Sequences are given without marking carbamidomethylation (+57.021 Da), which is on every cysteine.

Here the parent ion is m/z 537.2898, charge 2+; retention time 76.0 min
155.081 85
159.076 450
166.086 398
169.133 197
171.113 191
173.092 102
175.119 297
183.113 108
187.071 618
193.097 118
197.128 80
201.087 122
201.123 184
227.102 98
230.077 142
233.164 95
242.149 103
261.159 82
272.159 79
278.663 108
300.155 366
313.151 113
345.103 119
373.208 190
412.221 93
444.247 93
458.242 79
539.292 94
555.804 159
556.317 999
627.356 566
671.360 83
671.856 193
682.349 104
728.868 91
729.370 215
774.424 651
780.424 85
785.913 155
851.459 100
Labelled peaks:
ion	m/z
y1	175.12
y5	556.32
y5++	278.66
y6	627.36
y7	774.42
b2	187.07
b3	300.16
y5-NH3	539.29
a2	159.08
a3	272.16
int. PV-CO	169.13
int. PV	197.13
int. LF-CO	233.16
int. LF	261.16
Match: DALFAPVGQR (secure)
Molecular formula: C48H76N14O14; Matched intensity: 57%; From protein: ABC transporter, ATP-binding/permease protein (SPO2335, Q5LQZ7); Residues: 107-116; Species: Ruegeria pomeroyi; Precursor neutral mass: 1072.565 Da; Residues the ladder does not order: D1-A2, P6-Q9

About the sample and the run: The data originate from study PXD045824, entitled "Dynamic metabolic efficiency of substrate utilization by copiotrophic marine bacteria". Species listed for the study: Alteromonas macleodii and Ruegeria pomeroyi DSS-3. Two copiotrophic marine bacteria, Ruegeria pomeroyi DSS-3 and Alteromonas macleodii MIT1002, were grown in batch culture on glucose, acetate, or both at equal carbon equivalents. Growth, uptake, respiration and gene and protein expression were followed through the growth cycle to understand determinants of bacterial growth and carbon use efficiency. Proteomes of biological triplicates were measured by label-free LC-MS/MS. Sample details: strain: DSS-3; material: cells; medium: acetate. Proteins were cut into peptides with trypsin. Source instrument: Orbitrap Fusion.